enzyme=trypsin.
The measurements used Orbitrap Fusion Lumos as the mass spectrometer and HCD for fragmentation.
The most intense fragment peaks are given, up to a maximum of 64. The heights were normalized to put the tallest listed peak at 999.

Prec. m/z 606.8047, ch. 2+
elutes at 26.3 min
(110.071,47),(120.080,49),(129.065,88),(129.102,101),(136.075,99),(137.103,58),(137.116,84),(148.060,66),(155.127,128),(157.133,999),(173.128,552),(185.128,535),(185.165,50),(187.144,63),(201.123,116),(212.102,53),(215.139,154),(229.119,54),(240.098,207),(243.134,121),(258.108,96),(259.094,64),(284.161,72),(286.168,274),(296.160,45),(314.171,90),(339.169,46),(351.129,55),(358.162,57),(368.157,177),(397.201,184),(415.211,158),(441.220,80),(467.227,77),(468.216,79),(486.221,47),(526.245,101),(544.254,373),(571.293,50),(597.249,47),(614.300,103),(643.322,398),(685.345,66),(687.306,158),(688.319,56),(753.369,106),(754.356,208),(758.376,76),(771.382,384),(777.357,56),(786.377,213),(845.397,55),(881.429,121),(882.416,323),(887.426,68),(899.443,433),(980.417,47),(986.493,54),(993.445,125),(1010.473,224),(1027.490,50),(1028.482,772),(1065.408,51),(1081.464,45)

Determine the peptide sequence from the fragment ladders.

Neutral precursor mass: 1211.595 Da, from m/z 606.8047 at charge 2+.

Starting from water plus a proton (19.018), the y series reads from the C-terminus:
y1 155.127: +136.109 = K(+8.01)
y2 286.168: +131.041 = M
y3 415.211: +129.043 = E
y4 544.254: +129.043 = E
y5 643.322: +99.068 = V
y6 771.382: +128.060 = Q
y7 899.443: +128.061 = Q
y8 1028.482: +129.039 = E
Last y ion to MH+: 184.12 = a gap, perhaps A + L/I

From the N-terminus, the b series, with one proton (1.007) as its origin:
b2 185.128: +184.121 = a gap, perhaps A + L/I
b3 314.171: +129.043 = E

The steps fix [184.121 Da]EQQVEEMK[Label:13C(6)15N(2)], where a mass stands for residues that they leave open.

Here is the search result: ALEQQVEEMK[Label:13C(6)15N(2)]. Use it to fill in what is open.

184.121: AL, 184.121 by calculation
Whole peptide: calculated 1211.595 Da, measured 1211.595.

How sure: firm, 99%
Assignments: [(157.133, "a2"), (1028.482, "y8"), (185.128, "b2"), (899.443, "y7"), (643.322, "y5"), (771.382, "y6"), (544.254, "y4"), (882.416, "y7-NH3"), (286.168, "y2"), (1010.473, "y8-H2O"), (754.356, "y6-NH3"), (240.098, "EQ-H2O internal"), (397.201, "y3-H2O"), (415.211, "y3"), (215.139, "LE-CO internal"), (155.127, "y1"), (243.134, "LE internal"), (881.429, "y7-H2O"), (201.123, "VE-CO internal"), (753.369, "y6-H2O"), (526.245, "y4-H2O"), (258.108, "EQ internal"), (314.171, "b3"), (137.116, "y1-H2O"), (441.220, "y7-H2O^2"), (259.094, "EE internal"), (358.162, "VEE internal"), (229.119, "VE internal"), (571.293, "y9^2"), (486.221, "QVEE internal"), (296.160, "b3-H2O")]